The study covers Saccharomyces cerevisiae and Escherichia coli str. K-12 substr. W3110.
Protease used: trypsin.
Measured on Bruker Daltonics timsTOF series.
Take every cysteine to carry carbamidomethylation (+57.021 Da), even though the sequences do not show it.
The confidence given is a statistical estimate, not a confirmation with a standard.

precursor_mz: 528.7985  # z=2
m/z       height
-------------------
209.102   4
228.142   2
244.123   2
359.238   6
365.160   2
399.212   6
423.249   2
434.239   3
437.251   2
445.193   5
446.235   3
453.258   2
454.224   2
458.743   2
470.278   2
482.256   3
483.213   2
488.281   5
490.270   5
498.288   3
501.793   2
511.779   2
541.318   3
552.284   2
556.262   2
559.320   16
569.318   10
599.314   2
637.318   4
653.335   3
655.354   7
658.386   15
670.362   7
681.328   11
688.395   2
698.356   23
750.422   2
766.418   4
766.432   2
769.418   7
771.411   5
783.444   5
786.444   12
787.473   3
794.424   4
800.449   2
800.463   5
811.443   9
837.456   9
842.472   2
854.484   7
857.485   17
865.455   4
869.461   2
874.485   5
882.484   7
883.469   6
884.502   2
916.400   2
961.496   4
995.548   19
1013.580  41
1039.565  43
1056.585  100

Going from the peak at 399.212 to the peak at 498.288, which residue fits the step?
The difference is 99.076, which corresponds to valine (V), residue mass 99.068.

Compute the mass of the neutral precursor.
1055.582 Da, calculated as (m/z − 1.00728) × 2.

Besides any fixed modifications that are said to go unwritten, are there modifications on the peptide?
No, nothing to report.

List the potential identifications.
RQNVLEAAR (98%)

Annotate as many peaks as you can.
399.212 (b3), 446.235 (y4), 498.288 (b4), 541.318 (y5-H2O), 559.320 (y5), 658.386 (y6), 783.444 (a7), 794.424 (b7-NH3), 811.443 (b7), 854.484 (a8), 865.455 (b8-NH3), 882.484 (b8), 883.469 (y8-NH3)

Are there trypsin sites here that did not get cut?
Total missed: 1 (after R1).